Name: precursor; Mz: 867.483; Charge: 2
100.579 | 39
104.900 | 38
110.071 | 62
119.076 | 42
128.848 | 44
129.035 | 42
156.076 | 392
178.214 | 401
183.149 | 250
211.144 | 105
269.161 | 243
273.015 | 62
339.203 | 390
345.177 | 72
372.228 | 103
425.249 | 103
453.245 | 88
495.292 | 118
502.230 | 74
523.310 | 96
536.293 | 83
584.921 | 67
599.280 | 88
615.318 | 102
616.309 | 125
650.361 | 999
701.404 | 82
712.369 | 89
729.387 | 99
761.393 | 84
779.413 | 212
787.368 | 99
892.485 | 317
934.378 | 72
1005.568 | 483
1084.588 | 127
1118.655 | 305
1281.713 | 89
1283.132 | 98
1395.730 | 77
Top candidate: GSAWTILLLTENFLR (confidence 85%)
Modified residues: none | Formula: C81H128N20O22 | Matched intensity: 25% | Bond coverage: 4 of 14 | Measured neutral mass: 1732.951 Da | Specificity: one end was not made by the enzyme
Peak annotations: 779.413: y6; 892.485: y7; 1005.568: y8; 1118.655: y9; 616.309: b6; 729.387: b7; 761.393: y6-H2O
Another precursor seems to contribute: PLQNYLLLEPQGVLH (2+, m/z 867.48): 156.076: y1; 211.144: b2; 269.161: y2; 339.203: b3; 425.249: y4; 453.245: b4; 650.361: y6; 1281.713: y11

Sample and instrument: MS instrument: Orbitrap Fusion ETD | fragmentation: HCD. Origin: chemical peptide synthesis.